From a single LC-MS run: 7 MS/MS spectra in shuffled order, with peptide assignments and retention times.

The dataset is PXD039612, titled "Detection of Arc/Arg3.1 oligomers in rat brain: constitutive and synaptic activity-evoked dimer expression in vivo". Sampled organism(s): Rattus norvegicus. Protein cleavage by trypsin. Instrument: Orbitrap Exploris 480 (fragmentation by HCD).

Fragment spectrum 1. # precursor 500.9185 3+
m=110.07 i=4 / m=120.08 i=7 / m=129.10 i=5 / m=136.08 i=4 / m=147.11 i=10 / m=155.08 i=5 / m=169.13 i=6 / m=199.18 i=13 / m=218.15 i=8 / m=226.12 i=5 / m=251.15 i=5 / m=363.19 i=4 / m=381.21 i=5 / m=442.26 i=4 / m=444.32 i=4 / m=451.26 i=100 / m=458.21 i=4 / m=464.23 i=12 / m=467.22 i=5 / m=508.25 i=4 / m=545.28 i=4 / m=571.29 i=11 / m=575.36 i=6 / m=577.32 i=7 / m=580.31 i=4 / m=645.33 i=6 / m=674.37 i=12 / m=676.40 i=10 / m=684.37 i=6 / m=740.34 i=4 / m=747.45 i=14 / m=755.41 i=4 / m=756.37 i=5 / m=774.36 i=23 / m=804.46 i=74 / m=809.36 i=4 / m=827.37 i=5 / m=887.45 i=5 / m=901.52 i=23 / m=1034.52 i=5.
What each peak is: 147.11 y(1) +K | 363.19 y(3) +SE | 464.23 y(4) +T | 577.32 y(5) +L | 674.37 y(6) +P | 1034.52 y(9) +LC[Carbamidomethyl]S | 467.22 b(4) | 580.31 b(5) +L | 740.34 b(6) +C[Carbamidomethyl] | 827.37 b(7) +S | 129.10 y(1)-18 | 809.36 b(7)-18 | 110.07 immonium H
Peptide call: DTLHLC[Carbamidomethyl]SPLTSEK [near certain]
RT: 49.7 min

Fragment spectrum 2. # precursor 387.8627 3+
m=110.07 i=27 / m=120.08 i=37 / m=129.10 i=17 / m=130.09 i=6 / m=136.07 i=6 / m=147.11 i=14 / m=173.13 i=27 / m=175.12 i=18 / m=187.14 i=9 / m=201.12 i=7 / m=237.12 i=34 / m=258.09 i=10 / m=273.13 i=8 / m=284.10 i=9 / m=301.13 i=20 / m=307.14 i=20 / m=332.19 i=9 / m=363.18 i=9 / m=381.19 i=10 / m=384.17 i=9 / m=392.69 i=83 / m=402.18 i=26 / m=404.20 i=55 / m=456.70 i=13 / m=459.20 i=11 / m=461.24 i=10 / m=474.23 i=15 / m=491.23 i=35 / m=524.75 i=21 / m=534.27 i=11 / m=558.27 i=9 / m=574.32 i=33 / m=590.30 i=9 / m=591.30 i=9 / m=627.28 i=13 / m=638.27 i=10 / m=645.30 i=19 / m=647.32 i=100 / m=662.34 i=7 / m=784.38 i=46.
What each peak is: 147.11 y(1) +K | 307.14 y(2) +C[Carbamidomethyl] | 404.20 y(3) +P | 491.23 y(4) +S | 590.30 y(5) +V | 647.32 y(6) +G | 784.38 y(7) +H | 392.69 y(7)^2 | 474.23 y(8)^2 +Y | 524.75 y(9)^2 +T | 129.10 y(1)-18 | 130.09 y(1)-17 | 187.14 a(2) | 258.09 internal PC[Carbamidomethyl] | 273.13 internal YH-28 | 301.13 internal YH | 381.19 internal HGVS | 384.17 internal TYH-18 | 402.18 internal TYH | 459.20 internal TYHG | 110.07 immonium H | 136.07 immonium Y
Peptide call: LTYHGVSPC[Carbamidomethyl]K [near certain]
RT: 20.2 min

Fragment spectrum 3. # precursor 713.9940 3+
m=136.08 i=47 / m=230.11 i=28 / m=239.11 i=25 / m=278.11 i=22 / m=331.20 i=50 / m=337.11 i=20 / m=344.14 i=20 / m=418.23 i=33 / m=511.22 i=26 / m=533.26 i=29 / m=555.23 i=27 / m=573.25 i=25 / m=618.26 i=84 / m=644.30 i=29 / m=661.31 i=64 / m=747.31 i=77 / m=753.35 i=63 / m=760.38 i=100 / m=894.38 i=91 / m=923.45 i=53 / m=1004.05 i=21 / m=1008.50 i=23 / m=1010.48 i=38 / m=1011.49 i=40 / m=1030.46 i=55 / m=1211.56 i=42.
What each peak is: 331.20 y(3) +PSK | 418.23 y(4) +S | 533.26 y(5) +D | 661.31 y(6) +Q | 760.38 y(7) +V | 923.45 y(8) +Y | 1010.48 y(9) +S | 1211.56 y(11) +NS | 230.11 b(2) +TQ | 573.25 b(5) +DDL | 555.23 b(5)-18 | 344.14 internal DDL | 136.08 immonium Y | 1011.49 y(9) M+1
Peptide call: TQDDLVEQNSSYVQDSPSK [near certain]
RT: 43.2 min

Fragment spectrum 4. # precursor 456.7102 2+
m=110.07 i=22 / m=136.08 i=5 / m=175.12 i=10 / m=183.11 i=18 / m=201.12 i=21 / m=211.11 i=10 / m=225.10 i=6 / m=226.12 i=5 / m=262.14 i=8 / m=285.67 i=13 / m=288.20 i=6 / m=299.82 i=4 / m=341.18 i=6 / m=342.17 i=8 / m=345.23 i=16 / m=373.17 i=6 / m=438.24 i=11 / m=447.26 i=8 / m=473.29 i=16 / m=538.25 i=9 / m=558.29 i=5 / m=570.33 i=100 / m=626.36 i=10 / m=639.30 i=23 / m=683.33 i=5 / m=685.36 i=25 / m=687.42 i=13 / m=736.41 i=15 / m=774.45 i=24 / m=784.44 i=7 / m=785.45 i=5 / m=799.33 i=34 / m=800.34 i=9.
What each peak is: 262.14 y(2) +DK | 538.25 y(4) +FE | 639.30 y(5) +T | 799.33 y(6) +C[Carbamidomethyl] | 373.17 y(3)-18
Peptide call: IC[Carbamidomethyl]TFEDK [very likely]
RT: 22.1 min

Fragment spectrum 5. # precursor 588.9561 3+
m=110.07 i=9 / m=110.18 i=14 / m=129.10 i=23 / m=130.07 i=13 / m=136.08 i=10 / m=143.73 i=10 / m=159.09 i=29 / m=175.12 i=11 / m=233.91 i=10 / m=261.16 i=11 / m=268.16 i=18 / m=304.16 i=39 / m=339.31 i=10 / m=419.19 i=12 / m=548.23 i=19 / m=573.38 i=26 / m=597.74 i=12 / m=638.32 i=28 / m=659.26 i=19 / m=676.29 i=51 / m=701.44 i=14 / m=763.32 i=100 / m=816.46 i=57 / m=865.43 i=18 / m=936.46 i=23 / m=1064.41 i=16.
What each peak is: 175.12 y(1) +R | 304.16 y(2) +E | 419.19 y(3) +D | 548.23 y(4) +E | 676.29 y(5) +Q | 763.32 y(6) +S | 573.38 b(5) | 701.44 b(6) +Q | 816.46 b(7) +D | 659.26 y(5)-17 | 261.16 internal IF | 159.09 immonium W
Peptide call: KIFALQDWSQEDER [near certain]
RT: 61.3 min

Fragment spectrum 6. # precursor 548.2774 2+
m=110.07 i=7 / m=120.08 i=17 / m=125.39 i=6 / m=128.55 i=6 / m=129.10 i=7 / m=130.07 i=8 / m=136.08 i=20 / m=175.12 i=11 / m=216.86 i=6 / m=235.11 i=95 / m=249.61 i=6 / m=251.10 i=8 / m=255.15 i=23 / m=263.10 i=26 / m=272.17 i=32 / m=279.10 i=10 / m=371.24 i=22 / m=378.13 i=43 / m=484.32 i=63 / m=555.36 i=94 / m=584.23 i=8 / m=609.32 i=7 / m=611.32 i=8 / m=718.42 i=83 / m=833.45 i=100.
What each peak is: 175.12 y(1) +R | 272.17 y(2) +P | 371.24 y(3) +V | 484.32 y(4) +L | 555.36 y(5) +A | 718.42 y(6) +Y | 833.45 y(7) +D | 263.10 b(2) +DF | 378.13 b(3) +D | 255.15 y(2)-17 | 235.11 a(2) | 251.10 internal DY-28 | 279.10 internal DY | 120.08 immonium F | 136.08 immonium Y
Peptide call: DFDYALVPR [near certain]
RT: 71.8 min

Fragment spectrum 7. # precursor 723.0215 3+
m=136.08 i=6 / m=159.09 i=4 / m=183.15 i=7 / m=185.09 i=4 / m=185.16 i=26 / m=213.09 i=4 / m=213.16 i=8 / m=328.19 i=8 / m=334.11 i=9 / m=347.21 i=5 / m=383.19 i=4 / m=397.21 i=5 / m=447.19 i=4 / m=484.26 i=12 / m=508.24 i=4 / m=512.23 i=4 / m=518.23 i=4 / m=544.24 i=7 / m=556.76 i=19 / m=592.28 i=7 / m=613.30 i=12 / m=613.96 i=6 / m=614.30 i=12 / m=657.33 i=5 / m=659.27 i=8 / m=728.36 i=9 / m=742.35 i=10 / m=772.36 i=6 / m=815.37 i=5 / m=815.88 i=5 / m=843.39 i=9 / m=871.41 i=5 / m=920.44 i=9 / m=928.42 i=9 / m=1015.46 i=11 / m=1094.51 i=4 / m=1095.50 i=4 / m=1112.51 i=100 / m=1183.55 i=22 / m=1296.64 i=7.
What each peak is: 347.21 y(3) +ATR | 484.26 y(4) +H | 613.30 y(5) +E | 742.35 y(6) +E | 928.42 y(7) +W | 1015.46 y(8) +S | 508.24 y(8)^2 | 1112.51 y(9) +P | 556.76 y(9)^2 | 1183.55 y(10) +A | 592.28 y(10)^2 | 1296.64 y(11) +L | 815.37 y(14)^2 +GEM[Oxidation] | 920.44 y(16)^2 +PL | 613.96 y(16)^3 | 213.16 b(2) +LV | 328.19 b(3) +D | 871.41 b(8) | 1094.51 y(9)-18 | 1095.50 y(9)-17 | 185.16 a(2) | 185.09 internal PS | 213.09 internal DP | 334.11 internal GEM[Oxidation] | 383.19 internal DPLG | 397.21 internal PLGE | 447.19 internal LGEM[Oxidation] | 544.24 internal PLGEM[Oxidation] | 657.33 internal PLGEM[Oxidation]L | 159.09 immonium W | 614.30 y(16)^3 M+1 | 815.88 y(14)^2 M+1
Peptide call: LVDPLGEM[Oxidation]LAPSWEEHATR [near certain]
RT: 72.8 min